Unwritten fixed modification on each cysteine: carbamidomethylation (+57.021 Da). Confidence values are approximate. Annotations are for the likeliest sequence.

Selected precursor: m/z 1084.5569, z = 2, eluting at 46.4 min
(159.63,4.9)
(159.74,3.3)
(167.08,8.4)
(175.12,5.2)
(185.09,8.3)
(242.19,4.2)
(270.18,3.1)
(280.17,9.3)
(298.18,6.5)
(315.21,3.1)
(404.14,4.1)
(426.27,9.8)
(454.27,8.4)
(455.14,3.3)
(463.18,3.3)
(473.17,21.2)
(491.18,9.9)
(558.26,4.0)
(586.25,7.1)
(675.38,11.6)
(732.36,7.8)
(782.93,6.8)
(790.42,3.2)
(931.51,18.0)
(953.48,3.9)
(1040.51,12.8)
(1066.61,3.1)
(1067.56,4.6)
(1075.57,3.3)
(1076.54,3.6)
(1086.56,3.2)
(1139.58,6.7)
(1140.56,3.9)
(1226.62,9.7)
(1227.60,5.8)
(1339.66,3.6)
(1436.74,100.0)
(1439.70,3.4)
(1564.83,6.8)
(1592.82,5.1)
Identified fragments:
  175.12 y1 +R
  675.38 y6
  790.42 y7 +D
  953.48 y8 +Y
  1040.51 y9 +S
  1139.58 y10 +V
  1226.62 y11 +S
  1436.74 y13 +PL
  1564.83 y14 +K
  782.93 y14++
  931.51 y17++ +PSL
  404.14 b3 +(fo)-YDP
  491.18 b4 +S
  732.36 b6 +LK
  473.17 b4-H2O
  586.25 b5-H2O
  167.08 int(PS-H2O)
  185.09 int(PS)
  242.19 int(LK)
  280.17 int(PSL-H2O)
  298.18 int(PSL)
  426.27 int(PSLK)
Match: (fo)-YDPSLKPLSVSYDQATSLR (prob. 90%)
Formula: C96H150N24O33 | Intensity explained: 79% | Backbone bonds with an ion: 12 of 18 | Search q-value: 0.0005 | Source protein: Carbonic anhydrase 2 (CA2, P00918) | Residues the ladder does not order: Y1-D2, P7-L8, Q14-L18

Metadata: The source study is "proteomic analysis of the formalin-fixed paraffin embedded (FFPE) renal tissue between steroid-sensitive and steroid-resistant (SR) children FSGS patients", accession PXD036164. Organism(s): Homo sapiens. Conditions of this sample: material: kidney biopsy, formalin-fixed paraffin-embedded; clinical group: focal segmental glomerulosclerosis (children). Digestion: trypsin. Peptides were fragmented with HCD and the spectra were recorded on Q Exactive HF.